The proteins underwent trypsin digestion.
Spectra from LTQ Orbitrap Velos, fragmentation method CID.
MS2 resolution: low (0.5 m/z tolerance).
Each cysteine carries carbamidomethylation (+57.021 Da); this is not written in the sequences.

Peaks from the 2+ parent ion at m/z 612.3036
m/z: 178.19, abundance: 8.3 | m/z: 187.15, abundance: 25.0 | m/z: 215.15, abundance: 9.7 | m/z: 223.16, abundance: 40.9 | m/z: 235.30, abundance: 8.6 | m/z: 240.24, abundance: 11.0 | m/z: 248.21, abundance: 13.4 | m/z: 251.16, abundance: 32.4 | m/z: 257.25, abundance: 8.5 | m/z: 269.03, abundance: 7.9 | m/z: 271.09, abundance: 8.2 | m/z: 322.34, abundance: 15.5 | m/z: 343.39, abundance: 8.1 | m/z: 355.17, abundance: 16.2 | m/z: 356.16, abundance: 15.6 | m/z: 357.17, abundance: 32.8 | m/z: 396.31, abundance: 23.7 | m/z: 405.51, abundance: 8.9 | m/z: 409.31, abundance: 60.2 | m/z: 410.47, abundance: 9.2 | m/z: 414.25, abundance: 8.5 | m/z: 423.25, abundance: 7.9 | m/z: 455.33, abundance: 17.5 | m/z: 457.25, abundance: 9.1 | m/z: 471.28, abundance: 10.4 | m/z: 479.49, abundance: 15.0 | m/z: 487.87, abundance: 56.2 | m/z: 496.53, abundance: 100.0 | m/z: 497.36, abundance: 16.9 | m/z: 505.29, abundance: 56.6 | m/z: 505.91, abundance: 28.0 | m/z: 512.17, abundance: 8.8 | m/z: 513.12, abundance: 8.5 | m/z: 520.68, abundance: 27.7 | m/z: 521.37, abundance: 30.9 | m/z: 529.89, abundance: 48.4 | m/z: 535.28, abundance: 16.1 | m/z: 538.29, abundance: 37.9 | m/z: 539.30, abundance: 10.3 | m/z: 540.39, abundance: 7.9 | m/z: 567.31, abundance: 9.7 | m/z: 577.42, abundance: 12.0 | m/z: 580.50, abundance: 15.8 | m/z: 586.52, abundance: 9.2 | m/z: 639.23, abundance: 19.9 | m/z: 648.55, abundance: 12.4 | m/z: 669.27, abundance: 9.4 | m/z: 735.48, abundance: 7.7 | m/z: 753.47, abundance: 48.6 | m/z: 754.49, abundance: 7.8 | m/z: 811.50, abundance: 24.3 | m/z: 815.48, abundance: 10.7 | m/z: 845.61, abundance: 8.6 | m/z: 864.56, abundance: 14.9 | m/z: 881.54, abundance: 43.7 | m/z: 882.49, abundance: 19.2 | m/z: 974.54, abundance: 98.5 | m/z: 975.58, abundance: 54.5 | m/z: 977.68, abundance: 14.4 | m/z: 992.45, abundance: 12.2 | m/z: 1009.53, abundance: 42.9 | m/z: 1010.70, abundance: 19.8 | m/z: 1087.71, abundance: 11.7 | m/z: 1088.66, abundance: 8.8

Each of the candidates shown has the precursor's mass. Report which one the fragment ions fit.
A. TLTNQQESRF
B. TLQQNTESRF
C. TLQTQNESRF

It is B, TLQQNTESRF. Tally of matched b and y ions: 8 for A, 13 for B and 10 for C.

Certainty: confident, 99%
Fragment matches: y3 (409.31) | y8 2+ (505.29) | y6 (753.47) | b9 2+ (529.89) | y7 (881.54) | y8 (1009.53) | y4 (538.29) | a2 (187.15) | y5 (639.23) | y8 isotope (1010.70) | y7 isotope (882.49) | y2 (322.34) | b7 (815.48) | b4 (471.28) | y4 isotope (539.30) | b5-H2O (567.31) | b2 (215.15) | y3 isotope (410.47) | b3 (343.39) | y6 isotope (754.49) | y6-H2O (735.48)